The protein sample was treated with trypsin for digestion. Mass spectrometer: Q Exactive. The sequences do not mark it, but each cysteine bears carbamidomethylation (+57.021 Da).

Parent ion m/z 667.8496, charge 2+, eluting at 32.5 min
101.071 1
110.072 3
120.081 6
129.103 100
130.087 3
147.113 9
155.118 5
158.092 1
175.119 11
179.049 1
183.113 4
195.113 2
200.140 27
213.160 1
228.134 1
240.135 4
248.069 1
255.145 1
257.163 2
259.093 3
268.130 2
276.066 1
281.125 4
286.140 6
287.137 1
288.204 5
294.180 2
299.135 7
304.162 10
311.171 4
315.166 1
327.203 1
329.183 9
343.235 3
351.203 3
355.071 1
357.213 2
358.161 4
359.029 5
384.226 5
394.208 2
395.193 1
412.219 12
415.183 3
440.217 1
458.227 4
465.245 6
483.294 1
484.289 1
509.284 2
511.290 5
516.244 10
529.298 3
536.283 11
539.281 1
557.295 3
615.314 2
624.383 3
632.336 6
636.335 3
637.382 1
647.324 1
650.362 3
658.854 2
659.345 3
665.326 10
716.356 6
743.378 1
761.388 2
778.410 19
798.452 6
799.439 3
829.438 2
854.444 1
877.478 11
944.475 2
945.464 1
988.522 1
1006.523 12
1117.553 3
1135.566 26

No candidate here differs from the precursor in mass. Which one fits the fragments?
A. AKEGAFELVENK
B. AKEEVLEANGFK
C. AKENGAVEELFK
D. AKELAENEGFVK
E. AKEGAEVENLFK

Result: B, AKEEVLEANGFK. Counting the matched b and y ions gives 6 for A, 15 for B, 8 for C, 6 for D and 8 for E.

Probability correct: 99%
Peak labels:
- 120.081: immonium F
- 129.103: y1-H2O+
- 130.087: y1-NH3+
- 147.113: y1+
- 183.113: b2-NH3+
- 200.140: b2+
- 213.160: internal VL
- 259.093: internal EE
- 294.180: y2+
- 311.171: b3-H2O+
- 329.183: b3+
- 351.203: y3+
- 358.161: internal EEV
- 440.217: b4-H2O+
- 458.227: b4+
- 465.245: y4+
- 529.298: a5+
- 536.283: y5+
- 539.281: b5-H2O+
- 557.295: b5+
- 632.336: y11++
- 659.345: precursor-NH3++
- 665.326: y6+
- 761.388: y7-NH3+
- 778.410: y7+
- 877.478: y8+
- 1006.523: y9+
- 1117.553: y10-H2O+
- 1135.566: y10+